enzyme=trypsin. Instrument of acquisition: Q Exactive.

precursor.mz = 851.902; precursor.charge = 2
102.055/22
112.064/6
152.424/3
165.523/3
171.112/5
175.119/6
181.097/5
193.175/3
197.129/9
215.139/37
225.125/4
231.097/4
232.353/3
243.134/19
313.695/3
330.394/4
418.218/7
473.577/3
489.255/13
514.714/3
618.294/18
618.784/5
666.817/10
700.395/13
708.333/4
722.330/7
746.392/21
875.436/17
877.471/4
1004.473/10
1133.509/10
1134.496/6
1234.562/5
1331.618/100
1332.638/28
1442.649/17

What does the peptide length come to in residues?
Its length is 14 residues.

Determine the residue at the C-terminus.
Arginine, symbol R.

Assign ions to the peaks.
102.055: a1
175.119: y1
215.139: a2
225.125: b2-18
231.097: int(TE)
243.134: b2
418.218: y3
489.255: y4
618.294: y5
722.330: y12-17(2+)
746.392: y6
875.436: y7
1004.473: y8
1133.509: y9
1234.562: y10
1331.618: y11
1442.649: y12-18

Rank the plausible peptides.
{"ELEPTEEEKEAGWR": "confident, 99%"}

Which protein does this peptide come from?
Thioredoxin domain-containing protein (TPE_2389, S6A1R6, Treponema pedis), residues 28 to 41.

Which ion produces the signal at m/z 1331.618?
The peak at m/z 1331.618 belongs to y11, i.e. the last 11 residues (PTEEEKEAGWR), charge 1+.

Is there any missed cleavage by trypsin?
The sequence shows 1: after K9.

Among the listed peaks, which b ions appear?
b2.